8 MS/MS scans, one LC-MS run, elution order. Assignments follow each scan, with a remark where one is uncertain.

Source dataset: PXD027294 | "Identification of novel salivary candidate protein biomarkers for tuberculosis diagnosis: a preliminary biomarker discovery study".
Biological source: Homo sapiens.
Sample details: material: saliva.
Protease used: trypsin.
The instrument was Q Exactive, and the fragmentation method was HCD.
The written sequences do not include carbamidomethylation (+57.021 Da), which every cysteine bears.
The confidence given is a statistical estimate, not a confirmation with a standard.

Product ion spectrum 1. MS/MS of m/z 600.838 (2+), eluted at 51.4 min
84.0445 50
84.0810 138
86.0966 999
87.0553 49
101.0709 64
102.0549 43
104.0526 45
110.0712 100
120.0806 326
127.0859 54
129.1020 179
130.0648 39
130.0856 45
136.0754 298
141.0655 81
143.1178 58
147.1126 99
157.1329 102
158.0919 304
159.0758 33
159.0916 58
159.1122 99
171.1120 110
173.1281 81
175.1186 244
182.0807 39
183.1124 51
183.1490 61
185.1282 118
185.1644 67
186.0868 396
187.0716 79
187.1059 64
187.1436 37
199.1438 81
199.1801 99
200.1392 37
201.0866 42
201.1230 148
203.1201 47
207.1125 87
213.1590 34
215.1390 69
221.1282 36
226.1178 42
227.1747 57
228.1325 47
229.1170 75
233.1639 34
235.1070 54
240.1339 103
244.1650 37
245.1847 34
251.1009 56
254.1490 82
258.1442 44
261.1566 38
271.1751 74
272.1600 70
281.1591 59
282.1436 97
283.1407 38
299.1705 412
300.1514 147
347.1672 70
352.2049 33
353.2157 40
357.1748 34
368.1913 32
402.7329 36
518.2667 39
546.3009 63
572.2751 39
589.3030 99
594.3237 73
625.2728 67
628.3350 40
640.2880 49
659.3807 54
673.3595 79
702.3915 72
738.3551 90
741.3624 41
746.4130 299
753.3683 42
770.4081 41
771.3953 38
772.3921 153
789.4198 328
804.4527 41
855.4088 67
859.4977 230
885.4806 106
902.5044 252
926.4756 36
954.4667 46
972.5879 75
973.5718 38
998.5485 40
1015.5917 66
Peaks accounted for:
175.1186: y(1) +R
347.1672: y(3) +GD
518.2667: y(4) +K(carb)
589.3030: y(5) +A
702.3915: y(6) +L
789.4198: y(7) +S
902.5044: y(8) +L
1015.5917: y(9) +L
186.0868: b(2) +NA
299.1705: b(3) +L
572.2751: y(5)-NH3
772.3921: y(7)-NH3
885.4806: y(8)-NH3
281.1591: b(3)-H2O
282.1436: b(3)-NH3
87.0553: a(1)
158.0919: a(2)
271.1751: a(3)
254.1490: SLA-H2O internal
272.1600: SLA internal
86.0966: L/I immonium
Rank 1: NALLSLAK(carb)GDR, good, 90%
Intensity explained: 41%
Order not fixed by the main ion series: N1-A2, G9-D10

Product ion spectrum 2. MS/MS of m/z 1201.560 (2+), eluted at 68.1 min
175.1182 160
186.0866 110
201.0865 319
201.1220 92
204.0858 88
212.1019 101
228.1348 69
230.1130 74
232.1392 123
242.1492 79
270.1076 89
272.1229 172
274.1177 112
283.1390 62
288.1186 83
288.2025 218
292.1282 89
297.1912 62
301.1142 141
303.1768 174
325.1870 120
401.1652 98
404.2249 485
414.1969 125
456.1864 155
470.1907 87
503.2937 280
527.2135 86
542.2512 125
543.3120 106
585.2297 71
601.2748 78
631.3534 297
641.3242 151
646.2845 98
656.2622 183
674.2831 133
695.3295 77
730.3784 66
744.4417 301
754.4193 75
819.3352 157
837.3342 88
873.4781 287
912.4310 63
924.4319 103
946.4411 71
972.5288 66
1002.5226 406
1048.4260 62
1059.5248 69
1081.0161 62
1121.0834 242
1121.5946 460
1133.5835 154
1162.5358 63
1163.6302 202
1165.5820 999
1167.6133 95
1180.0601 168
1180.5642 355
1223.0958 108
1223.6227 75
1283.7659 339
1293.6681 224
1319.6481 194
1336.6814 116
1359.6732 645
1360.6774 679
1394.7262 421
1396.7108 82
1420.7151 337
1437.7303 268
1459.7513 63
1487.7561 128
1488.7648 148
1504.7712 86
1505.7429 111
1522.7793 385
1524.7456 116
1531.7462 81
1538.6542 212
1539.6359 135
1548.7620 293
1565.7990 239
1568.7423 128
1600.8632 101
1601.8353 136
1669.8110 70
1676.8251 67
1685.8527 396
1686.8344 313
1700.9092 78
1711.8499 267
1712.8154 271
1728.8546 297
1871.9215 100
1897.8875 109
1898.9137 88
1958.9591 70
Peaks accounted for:
175.1182: y(1) +R
232.1392: y(2) +G
303.1768: y(3) +A
404.2249: y(4) +T
503.2937: y(5) +V
631.3534: y(6) +Q
744.4417: y(7) +L
873.4781: y(8) +E
1002.5226: y(9) +E
1165.5820: y(10) +Y
1336.6814: y(11) +K(carb)
1437.7303: y(12) +T
1565.7990: y(13) +Q
1728.8546: y(14) +Y
201.0865: b(2) +AE
272.1229: b(3) +A
401.1652: b(4) +E
674.2831: b(6) +SW
837.3342: b(7) +Y
1319.6481: y(11)-NH3
1420.7151: y(12)-NH3
1548.7620: y(13)-NH3
1897.8875: y(15)-NH3
470.1907: b(5)-H2O
656.2622: b(6)-H2O
819.3352: b(7)-H2O
1048.4260: b(9)-H2O
646.2845: a(6)
212.1019: TAG-H2O internal
230.1130: TAG internal
270.1076: AES-H2O internal
288.1186: AES internal
Rank 1: AEAESWYQTK(carb)YEELQVTAGR, good, 90%
Intensity explained: 40%
Order not fixed by the main ion series: A1-E2, S5-W6

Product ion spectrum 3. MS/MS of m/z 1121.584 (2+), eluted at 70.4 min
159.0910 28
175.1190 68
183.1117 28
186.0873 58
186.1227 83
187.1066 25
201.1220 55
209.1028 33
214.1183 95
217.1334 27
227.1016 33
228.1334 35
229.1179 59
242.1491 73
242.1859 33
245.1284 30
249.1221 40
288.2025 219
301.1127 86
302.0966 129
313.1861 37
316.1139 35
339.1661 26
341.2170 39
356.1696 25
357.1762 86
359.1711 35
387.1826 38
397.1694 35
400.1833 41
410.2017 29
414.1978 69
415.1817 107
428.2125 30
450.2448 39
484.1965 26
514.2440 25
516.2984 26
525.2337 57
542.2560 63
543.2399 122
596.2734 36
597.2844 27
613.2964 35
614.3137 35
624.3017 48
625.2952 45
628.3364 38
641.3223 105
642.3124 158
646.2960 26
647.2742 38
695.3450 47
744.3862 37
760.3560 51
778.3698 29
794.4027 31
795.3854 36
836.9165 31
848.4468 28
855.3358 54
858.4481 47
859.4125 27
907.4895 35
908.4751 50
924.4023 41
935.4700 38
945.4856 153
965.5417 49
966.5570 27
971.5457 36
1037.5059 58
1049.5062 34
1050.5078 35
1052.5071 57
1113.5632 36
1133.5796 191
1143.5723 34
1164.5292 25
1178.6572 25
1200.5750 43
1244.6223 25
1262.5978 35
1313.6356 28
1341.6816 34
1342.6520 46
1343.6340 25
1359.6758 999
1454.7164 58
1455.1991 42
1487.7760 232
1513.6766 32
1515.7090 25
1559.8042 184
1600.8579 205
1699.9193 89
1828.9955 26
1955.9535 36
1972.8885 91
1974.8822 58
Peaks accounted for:
175.1190: y(1) +R
288.2025: y(2) +L
695.3450: y(5) +YED
794.4027: y(6) +V
907.4895: y(7) +L
1133.5796: y(9) +PE
1359.6758: y(11) +PE
1487.7760: y(12) +K
744.3862: y(12)²⁺
1600.8579: y(13) +L
1699.9193: y(14) +V
186.0873: b(2) +NA
301.1127: b(3) +D
414.1978: b(4) +L
543.2399: b(5) +Q(deam)
642.3124: b(6) +V
1244.6223: y(10)-H2O
1341.6816: y(11)-H2O
1342.6520: y(11)-NH3
397.1694: b(4)-NH3
525.2337: b(5)-H2O
624.3017: b(6)-H2O
614.3137: a(6)
201.1220: DL-CO internal
227.1016: PE internal
229.1179: DL internal
242.1859: LK internal
Rank 1: NADLQ(deam)VLKPEPELVYEDLR, fair, 70%; alternatively N(deam)ADLQVLKPEPELVYEDLR, speculative, 20%
The fragments leave the site open.

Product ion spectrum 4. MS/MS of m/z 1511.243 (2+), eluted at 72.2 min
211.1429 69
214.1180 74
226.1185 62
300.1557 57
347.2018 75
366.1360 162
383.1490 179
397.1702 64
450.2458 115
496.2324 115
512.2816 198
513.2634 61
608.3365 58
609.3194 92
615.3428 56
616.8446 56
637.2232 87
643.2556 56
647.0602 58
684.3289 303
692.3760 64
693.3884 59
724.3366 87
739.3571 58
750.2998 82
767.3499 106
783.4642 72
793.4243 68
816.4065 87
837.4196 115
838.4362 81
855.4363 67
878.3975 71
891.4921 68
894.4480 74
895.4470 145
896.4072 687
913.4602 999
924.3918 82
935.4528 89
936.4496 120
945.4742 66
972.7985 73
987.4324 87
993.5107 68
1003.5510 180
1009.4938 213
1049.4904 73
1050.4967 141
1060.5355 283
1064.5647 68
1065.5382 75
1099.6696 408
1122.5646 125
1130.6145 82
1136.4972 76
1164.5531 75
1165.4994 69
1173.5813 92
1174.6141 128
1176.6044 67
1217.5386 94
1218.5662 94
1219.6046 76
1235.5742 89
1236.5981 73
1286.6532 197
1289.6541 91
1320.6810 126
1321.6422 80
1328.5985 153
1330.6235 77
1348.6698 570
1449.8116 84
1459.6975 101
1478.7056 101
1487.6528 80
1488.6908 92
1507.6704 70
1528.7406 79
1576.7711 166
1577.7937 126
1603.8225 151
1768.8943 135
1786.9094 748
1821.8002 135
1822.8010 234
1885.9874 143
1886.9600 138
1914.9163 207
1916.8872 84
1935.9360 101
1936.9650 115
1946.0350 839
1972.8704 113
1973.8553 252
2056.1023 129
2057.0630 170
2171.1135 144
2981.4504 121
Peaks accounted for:
512.2816: y(4)
684.3289: y(6) +GD
896.4072: y(8) +PD
1009.4938: y(9) +L
1122.5646: y(10) +I
1348.6698: y(12) +PE
739.3571: y(13)²⁺ +E
1576.7711: y(14) +V
1786.9094: y(16) +PI
1885.9874: y(17) +V
2056.1023: y(19) +GI
2171.1135: y(20) +N(deam)
1136.4972: b(10)
1235.5742: b(11) +V
878.3975: y(8)-H2O
1459.6975: y(13)-H2O
1768.8943: y(16)-H2O
1217.5386: b(11)-H2O
637.2232: PDGDHD internal
Rank 1: YASICQQN(deam)GIVPIVEPEILPDGDHDLK, good, 85%; alternatively another sequence or form, speculative, 15%
Intensity explained: 29%
Order not fixed by the main ion series: Y1-Q7, G9-I10, P12-I13, P16-E17, P20-D21, G22-D23, H24-K27

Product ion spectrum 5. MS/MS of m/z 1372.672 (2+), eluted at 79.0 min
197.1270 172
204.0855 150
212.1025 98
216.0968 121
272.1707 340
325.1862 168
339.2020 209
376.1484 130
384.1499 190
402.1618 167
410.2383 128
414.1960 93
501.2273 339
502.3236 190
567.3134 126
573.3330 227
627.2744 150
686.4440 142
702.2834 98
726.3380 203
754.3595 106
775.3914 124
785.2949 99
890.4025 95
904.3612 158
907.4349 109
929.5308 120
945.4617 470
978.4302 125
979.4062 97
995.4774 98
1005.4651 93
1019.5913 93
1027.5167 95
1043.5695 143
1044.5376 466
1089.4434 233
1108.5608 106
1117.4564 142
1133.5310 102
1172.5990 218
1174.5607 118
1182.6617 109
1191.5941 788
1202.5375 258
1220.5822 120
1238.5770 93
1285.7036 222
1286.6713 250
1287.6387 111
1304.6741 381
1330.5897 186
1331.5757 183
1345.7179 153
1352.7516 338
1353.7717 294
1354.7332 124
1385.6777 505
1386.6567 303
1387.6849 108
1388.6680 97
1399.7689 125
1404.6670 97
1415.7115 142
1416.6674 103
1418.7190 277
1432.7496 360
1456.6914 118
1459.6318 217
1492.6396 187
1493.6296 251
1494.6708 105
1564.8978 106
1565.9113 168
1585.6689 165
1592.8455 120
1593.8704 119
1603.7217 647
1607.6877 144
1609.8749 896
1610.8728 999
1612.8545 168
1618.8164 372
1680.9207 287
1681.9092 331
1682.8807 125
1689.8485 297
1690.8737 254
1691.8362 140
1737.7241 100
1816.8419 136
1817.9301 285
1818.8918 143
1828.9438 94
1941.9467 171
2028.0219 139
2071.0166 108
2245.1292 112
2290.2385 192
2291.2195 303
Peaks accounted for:
502.3236: y(4)
686.4440: y(6) +AL
929.5308: y(8) +NE
1043.5695: y(9) +N
1172.5990: y(10) +E
1285.7036: y(11) +L
1610.8728: y(14) +PN(deam)I
1681.9092: y(15) +A
1828.9438: y(16) +F
402.1618: b(4)
501.2273: b(5) +V
1459.6318: b(15)
1592.8455: y(14)-H2O
1027.5167: y(19)-H2O²⁺
1220.5822: y(23)-NH3²⁺
384.1499: b(4)-H2O
785.2949: b(8)-NH3
1117.4564: b(12)-NH3
Rank 1: DATNVGDEGGFAPN(deam)ILENNEALELLK, tentative, 40%; alternatively DATNVGDEGGFAPNILENNEALELLK at M+1, speculative, 10%; alternatively another sequence or form, tentative, 50%
The 1 Da shift has two readings: isotope or deamidation.

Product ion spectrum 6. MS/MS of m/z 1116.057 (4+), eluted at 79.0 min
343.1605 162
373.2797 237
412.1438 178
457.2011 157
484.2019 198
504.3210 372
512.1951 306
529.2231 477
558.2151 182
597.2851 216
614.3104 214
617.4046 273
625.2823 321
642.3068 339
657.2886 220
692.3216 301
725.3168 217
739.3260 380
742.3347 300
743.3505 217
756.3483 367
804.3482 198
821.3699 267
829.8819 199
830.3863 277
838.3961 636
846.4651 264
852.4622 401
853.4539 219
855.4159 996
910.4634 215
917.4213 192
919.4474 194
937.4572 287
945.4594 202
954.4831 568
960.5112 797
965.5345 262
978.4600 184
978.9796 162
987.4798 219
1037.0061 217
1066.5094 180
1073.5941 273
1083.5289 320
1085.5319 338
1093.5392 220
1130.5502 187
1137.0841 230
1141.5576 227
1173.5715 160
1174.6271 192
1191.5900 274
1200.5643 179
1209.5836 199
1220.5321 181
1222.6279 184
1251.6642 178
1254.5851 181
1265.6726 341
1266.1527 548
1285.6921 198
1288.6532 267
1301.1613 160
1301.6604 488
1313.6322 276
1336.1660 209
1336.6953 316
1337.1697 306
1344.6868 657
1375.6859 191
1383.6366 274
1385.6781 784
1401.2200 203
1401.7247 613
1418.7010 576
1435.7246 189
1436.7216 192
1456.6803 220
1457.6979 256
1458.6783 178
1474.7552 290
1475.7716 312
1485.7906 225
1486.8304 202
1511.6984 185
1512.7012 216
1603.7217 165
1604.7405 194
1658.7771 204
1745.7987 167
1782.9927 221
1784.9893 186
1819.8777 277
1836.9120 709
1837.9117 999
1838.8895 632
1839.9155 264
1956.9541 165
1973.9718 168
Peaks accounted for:
373.2797: y(3) +LIK
504.3210: y(4) +M
617.4046: y(5) +I
846.4651: y(7) +ND
960.5112: y(8) +N
1073.5941: y(9) +L
1174.6271: y(10) +T
1836.9120: y(16)
1475.7716: y(26)²⁺
529.2231: b(5)
642.3068: b(6) +I
756.3483: b(7) +N
855.4159: b(8) +V
954.4831: b(9) +V
1083.5289: b(10) +E
1254.5851: b(12) +GN
1383.6366: b(13) +E
1511.6984: b(14) +Q
1658.7771: b(15) +F
1130.5502: b(21)²⁺
1819.8777: y(16)-NH3
1337.1697: y(24)-NH3²⁺
512.1951: b(5)-NH3
625.2823: b(6)-NH3
739.3260: b(7)-NH3
838.3961: b(8)-NH3
937.4572: b(9)-NH3
1066.5094: b(10)-NH3
614.3104: a(6)
343.1605: DNI internal
457.2011: DNIN internal
1512.7012: b(14) 13C
1837.9117: y(16) 13C
Rank 1: LGEDNINVVEGNEQFIS(fo)ASKSIVH(ox)PSYNSNTLNNDIMLIK, speculative, 35%; alternatively LGEDNINVVEGNEQFIS(fo)ASKSIVHP(ox)SYNSNTLNNDIMLIK, speculative, 5%; alternatively another sequence or form, tentative, 60%
The fragments leave the site open.

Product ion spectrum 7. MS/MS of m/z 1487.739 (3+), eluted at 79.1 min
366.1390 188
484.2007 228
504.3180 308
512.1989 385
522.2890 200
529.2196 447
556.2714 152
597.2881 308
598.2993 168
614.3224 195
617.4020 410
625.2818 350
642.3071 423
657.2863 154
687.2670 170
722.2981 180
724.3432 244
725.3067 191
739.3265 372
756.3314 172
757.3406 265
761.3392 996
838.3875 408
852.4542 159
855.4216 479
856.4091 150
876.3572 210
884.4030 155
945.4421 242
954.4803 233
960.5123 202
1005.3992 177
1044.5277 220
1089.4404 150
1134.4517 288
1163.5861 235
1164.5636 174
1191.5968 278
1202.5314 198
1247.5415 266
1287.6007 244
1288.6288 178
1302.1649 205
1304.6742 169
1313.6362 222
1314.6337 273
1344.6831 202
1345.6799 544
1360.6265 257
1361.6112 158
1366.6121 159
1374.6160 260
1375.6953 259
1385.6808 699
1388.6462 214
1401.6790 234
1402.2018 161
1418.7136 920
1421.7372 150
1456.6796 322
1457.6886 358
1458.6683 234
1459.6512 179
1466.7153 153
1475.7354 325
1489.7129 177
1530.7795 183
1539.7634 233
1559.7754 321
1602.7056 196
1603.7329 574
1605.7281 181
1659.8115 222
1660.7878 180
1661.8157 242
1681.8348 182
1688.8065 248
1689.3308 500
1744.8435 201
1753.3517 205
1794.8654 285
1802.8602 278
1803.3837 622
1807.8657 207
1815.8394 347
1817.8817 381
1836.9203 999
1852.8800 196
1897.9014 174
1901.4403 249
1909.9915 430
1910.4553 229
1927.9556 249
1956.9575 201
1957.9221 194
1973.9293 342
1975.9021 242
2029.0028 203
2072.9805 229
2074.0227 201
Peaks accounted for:
504.3180: y(4)
617.4020: y(5) +I
960.5123: y(8) +NND
1375.6953: y(12)
1852.8800: y(16)
1302.1649: y(23)²⁺
1345.6799: y(24)²⁺ +S
1402.2018: y(25)²⁺ +I
1475.7354: y(26)²⁺ +F
1539.7634: y(27)²⁺ +Q
1910.4553: y(34)²⁺
529.2196: b(5)
642.3071: b(6) +I
855.4216: b(8) +NV
954.4803: b(9) +V
1466.7153: y(26)-H2O²⁺
1530.7795: y(27)-H2O²⁺
1794.8654: y(32)-H2O²⁺
1901.4403: y(34)-H2O²⁺
2072.9805: y(37)-NH3²⁺
512.1989: b(5)-NH3
625.2818: b(6)-NH3
739.3265: b(7)-NH3
838.3875: b(8)-NH3
1366.6121: b(13)-NH3
Rank 1: LGEDNINVVEGNEQFISAS(fo)KSIVHP(ox)SYNSNTLNNDIMLIK, speculative, 30%; alternatively LGEDNINVVEGNEQFISAS(fo)KSIVH(ox)PSYNSNTLNNDIMLIK, speculative, 5%; alternatively another sequence or form, fair, 65%
The fragments leave the site open.

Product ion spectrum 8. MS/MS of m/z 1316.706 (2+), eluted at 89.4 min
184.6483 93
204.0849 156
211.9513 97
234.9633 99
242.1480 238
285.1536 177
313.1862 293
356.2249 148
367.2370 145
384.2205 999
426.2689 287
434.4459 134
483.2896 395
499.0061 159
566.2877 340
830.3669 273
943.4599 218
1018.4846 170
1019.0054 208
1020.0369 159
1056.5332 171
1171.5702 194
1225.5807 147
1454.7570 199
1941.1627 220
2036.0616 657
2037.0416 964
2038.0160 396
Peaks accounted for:
943.4599: y(8)
1056.5332: y(9) +L
356.2249: b(3) +INK
2036.0616: b(18)
Rank 1: INKLMNESLM(ox)LVTALNPHIGYDK at M+2, speculative, 35%; alternatively INKLM(ox)NESLMLVTALNPHIGYDK at M+2, speculative, 20%; alternatively another sequence or form, tentative, 45%
The fragments leave the site open.